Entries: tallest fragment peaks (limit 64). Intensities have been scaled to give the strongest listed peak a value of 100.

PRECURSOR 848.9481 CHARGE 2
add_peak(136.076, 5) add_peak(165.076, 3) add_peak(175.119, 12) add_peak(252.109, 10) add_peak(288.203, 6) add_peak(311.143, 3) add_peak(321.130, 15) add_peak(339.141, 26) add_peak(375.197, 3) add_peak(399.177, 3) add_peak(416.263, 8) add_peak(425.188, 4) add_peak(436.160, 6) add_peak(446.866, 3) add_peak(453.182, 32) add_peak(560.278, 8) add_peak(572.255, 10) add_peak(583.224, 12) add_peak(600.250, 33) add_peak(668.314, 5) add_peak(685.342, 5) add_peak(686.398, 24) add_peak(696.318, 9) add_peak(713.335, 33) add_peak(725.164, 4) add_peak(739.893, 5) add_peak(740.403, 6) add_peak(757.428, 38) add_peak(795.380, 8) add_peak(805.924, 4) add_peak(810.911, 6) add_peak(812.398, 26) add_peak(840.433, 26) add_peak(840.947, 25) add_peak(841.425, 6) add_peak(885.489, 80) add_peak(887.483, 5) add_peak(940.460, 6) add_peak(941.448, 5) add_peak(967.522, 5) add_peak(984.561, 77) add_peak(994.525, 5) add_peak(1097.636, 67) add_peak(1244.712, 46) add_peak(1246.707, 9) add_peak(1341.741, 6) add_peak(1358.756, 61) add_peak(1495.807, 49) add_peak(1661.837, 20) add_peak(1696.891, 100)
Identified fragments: 175.12 (y1) | 288.20 (y2) | 416.26 (y3) | 686.40 (y6) | 757.43 (y7) | 885.49 (y8) | 984.56 (y9) | 1097.64 (y10) | 1244.71 (y11) | 1358.76 (y12) | 1495.81 (y13) | 339.14 (b3) | 453.18 (b4) | 600.25 (b5) | 713.34 (b6) | 812.40 (b7) | 940.46 (b8) | 740.40 (y7-NH3) | 967.52 (y9-NH3) | 1341.74 (y12-NH3) | 739.89 (y13-NH3^2) | 321.13 (b3-H2O) | 436.16 (b4-NH3) | 583.22 (b5-NH3) | 696.32 (b6-NH3) | 795.38 (b7-NH3) | 311.14 (a3) | 425.19 (a4) | 572.26 (a5) | 685.34 (a6) | 840.43 (precursor-NH3^2) | 1696.89 (precursor) | 252.11 (internal-NH) | 399.18 (internal-HNF)
Peptide: SNHNFLVQAGNVQLR
Confidence: secure, 99%
Modifications: none | Monoisotopic mass: 1695.8805 Da | Share of listed intensity explained: 88% | Cleavages seen: 11 of 14 | Measured neutral mass: 1695.882 Da | Stretches of unproven order: S1-N2, G10-V12

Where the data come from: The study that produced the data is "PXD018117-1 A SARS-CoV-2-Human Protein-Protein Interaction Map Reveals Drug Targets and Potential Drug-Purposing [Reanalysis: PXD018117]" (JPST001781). Proteins were digested with trypsin. MS instrument: Q Exactive Plus.